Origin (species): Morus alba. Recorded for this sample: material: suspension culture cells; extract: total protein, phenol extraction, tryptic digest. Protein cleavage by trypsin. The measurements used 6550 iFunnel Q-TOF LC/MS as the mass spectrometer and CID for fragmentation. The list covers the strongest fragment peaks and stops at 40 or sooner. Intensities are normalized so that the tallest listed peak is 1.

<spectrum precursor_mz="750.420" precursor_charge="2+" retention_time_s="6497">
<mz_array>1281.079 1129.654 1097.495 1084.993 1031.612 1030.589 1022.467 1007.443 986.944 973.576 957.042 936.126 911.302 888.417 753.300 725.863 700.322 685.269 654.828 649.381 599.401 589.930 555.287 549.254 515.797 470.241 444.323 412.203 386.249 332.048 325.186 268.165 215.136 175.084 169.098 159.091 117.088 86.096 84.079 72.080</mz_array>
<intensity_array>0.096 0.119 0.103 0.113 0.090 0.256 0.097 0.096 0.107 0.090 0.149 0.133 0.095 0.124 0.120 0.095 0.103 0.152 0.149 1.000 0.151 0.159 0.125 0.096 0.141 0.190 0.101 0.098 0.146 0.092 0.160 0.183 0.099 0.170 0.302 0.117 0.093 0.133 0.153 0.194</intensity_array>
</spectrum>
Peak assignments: 72.080 (imm. V) | 84.079 (imm. K-NH3) | 86.096 (imm. L/I) | 268.165 (PAV internal) | 325.186 (PAVG internal) | 444.323 (y(4)) | 470.241 (b(5)) | 515.797 (y(10)++) | 649.381 (y(13)++) | 973.576 (y(9)) | 1030.589 (y(10)) | 1129.654 (y(11))
Proposed peptides:
1. MAPAVGMVLADLALK (0.90)
Chemical formula: C67H118N16O18S2 | Calculated monoisotopic mass: 1498.8251 Da | Bonds covered: 5 of 14 | Protein: Putative sarcosine oxidase (L484_019852, W9S9T8) | Location: 372-386